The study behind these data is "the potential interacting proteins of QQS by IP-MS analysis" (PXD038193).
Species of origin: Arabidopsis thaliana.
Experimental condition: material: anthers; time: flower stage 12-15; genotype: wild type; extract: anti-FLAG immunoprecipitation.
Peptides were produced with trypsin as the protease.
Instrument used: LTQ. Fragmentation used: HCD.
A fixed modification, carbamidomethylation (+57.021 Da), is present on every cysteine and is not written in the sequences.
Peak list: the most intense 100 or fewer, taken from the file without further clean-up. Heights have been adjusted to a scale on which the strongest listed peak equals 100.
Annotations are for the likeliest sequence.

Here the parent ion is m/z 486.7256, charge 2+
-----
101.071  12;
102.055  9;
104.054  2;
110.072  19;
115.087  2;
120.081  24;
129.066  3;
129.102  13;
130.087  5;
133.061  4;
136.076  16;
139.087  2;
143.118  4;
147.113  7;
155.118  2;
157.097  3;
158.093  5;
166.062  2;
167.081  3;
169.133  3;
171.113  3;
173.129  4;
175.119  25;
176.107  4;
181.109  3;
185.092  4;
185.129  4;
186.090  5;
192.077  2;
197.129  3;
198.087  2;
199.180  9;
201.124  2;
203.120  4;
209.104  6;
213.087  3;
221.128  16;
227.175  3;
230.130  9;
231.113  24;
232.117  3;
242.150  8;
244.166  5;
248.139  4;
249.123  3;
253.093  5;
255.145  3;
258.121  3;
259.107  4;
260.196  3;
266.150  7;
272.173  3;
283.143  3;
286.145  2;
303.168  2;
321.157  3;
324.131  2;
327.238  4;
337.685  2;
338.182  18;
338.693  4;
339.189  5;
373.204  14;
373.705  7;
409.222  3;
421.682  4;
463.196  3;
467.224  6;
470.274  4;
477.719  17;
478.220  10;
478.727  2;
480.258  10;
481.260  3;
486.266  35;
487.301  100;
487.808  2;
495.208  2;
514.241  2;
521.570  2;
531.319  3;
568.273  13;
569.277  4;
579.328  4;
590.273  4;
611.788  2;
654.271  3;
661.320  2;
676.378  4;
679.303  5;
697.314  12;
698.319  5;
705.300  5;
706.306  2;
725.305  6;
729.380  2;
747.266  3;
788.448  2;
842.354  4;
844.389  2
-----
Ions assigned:
175.12 → y1
338.18 → y2
467.22 → y3
568.27 → y4
697.31 → y5
844.39 → y6
158.09 → y1-NH3
321.16 → y2-NH3
679.30 → y5-H2O
258.12 → b2-H2O
259.11 → b2-NH3
101.07 → a1
248.14 → a2
477.72 → precursor-H2O²⁺
102.06 → imm E
120.08 → imm F
136.08 → imm Y
339.19 → y2 13C
478.22 → precursor-H2O²⁺ 13C
569.28 → y4 13C
698.32 → y5 13C
Top hit: QFETEYR
Confidence: secure
Alternatives: none
Calculated monoisotopic mass: 971.4349 Da
Precursor mass error: +1.8 ppm
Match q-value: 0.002
Stretches of unproven order: none